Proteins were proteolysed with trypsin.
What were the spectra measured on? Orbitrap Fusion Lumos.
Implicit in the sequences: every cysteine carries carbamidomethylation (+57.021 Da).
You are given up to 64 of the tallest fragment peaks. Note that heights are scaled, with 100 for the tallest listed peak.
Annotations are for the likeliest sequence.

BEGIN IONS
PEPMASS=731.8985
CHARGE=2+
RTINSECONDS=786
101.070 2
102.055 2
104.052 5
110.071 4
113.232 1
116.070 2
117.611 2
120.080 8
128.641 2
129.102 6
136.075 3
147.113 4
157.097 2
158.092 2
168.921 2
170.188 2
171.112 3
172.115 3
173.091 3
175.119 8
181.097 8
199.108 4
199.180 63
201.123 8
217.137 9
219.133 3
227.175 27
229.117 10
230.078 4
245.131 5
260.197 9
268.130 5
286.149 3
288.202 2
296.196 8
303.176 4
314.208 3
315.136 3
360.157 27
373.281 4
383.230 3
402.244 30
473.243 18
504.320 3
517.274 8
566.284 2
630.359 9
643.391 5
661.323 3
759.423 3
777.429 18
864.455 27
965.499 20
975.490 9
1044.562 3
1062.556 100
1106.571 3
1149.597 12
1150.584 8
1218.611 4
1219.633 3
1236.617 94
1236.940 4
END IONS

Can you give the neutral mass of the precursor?
1461.782 Da, calculated as (m/z − 1.00728) × 2.

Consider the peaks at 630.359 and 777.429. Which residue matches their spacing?
They sit 147.070 apart, and that matches phenylalanine (F) (residue mass 147.068).

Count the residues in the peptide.
Length: 14 residues.

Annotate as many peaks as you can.
175.12 = y1; 303.18 = y3; 402.24 = y4; 517.27 = y5; 630.36 = y6; 777.43 = y7; 864.46 = y8; 965.50 = y9; 1062.56 = y10; 1149.60 = y11; 1236.62 = y12; 227.18 = b2; 314.21 = b3; 158.09 = y1-NH3; 286.15 = y3-NH3; 759.42 = y7-H2O; 566.28 = y11-H2O 2+; 1218.61 = y12-H2O; 296.20 = b3-H2O; 383.23 = b4-H2O; 199.18 = a2; 129.10 = int(VG-CO); 157.10 = int(VG); 171.11 = int(PT-CO); 181.10 = int(PT-H2O); 199.11 = int(PT); 201.12 = int(IS); 229.12 = int(ID); 120.08 = imm. F

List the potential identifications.
LISSPTSFIDVGAR
ID confidence: 99%